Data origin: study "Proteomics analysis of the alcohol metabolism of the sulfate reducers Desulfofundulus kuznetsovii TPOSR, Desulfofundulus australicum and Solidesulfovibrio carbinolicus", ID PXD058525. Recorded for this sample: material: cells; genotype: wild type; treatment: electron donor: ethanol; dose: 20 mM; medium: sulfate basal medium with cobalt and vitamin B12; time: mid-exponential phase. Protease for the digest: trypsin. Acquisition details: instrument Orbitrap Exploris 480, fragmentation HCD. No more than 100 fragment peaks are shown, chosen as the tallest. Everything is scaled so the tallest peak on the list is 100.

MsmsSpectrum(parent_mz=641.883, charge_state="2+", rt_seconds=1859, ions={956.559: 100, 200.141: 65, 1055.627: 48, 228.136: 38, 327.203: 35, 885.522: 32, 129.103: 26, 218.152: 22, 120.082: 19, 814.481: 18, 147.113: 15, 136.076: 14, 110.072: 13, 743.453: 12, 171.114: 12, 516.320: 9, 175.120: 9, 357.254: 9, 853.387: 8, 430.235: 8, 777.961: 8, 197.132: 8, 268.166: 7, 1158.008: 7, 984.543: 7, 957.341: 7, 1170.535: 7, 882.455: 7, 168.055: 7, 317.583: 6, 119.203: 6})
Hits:
1) NLVAAANILVER (confidence 99%)
Modifications: none | Theoretical neutral mass: 1281.7405 Da | Matched intensity: 64% | Bonds covered: 7 of 11 | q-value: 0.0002 | Order not fixed by the main ion series: N1-L2, N7-I8, L9-E11
Explained peaks:
y1	175.120
y4	516.320
y6	743.453
y7	814.481
y8	885.522
y9	956.559
y10	1055.627
b2	228.136
b3	327.203
a2	200.141
internal VA	171.114